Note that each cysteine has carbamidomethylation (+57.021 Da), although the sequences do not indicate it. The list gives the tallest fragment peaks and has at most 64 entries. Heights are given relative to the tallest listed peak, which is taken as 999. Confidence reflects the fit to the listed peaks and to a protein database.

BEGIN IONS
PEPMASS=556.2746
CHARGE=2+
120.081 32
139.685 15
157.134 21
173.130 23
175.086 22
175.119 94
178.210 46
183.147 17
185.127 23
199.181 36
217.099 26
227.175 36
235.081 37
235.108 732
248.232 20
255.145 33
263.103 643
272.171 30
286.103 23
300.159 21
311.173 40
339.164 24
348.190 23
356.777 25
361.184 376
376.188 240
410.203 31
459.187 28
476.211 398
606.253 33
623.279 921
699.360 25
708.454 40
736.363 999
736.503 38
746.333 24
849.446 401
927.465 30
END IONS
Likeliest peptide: DFILFN[Deamidated]GER
ID confidence: high
Modifications: deamidation on N6
Chemical formula: C51H74N12O16
Theoretical neutral mass: 1110.5346 Da
Explained intensity: 89%
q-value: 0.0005
Peak annotations: 120.081 F immonium | 175.119 y1 | 199.181 internal IL-CO | 227.175 internal IL | 235.108 a2 | 263.103 b2 | 348.190 a3 | 361.184 y3 | 376.188 b3 | 459.187 y4-NH3 | 476.211 y4 | 606.253 y5-NH3 | 623.279 y5 | 736.363 y6 | 849.446 y7

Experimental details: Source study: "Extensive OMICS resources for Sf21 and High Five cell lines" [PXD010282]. The study covers Spodoptera frugiperda and Trichoplusia ni. The sample: strain: High Five; material: cells; extract: tryptic peptides, high pH reversed-phase prefractionated; method: MaxQuant Andromeda peak list, HCD FTMS. Enzymatic digestion was performed using trypsin. Fragment peaks have been charge-reduced to 1+ wherever their charge could be determined.